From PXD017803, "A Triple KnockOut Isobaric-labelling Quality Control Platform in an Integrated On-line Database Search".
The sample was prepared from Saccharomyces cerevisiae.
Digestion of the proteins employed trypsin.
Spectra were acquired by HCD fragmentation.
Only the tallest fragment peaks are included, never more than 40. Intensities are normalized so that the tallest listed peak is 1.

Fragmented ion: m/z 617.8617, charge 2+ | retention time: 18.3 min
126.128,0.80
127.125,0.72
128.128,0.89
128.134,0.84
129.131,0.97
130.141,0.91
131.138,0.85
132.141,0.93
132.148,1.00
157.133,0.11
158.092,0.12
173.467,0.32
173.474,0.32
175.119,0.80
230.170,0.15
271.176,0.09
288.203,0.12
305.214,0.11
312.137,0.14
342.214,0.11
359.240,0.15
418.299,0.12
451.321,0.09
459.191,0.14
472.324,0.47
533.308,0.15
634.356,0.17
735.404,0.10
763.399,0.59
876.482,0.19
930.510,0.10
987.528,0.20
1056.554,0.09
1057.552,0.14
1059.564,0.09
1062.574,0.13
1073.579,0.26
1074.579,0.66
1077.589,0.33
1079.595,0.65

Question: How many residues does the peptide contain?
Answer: 8 residues long.

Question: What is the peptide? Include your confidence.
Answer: (+304.21)-PMTELAIR
ID confidence: almost certain, 99%

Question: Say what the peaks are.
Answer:
m/z 175.119: y(1)
m/z 763.399: b(4)
m/z 472.324: y(4)
m/z 876.482: b(5)
m/z 634.356: b(3)
m/z 359.240: y(3)
m/z 533.308: b(2)
m/z 158.092: y(1)-NH3
m/z 288.203: y(2)
m/z 342.214: y(3)-NH3
m/z 305.214: whole tag
m/z 735.404: a(4)
m/z 271.176: y(2)-NH3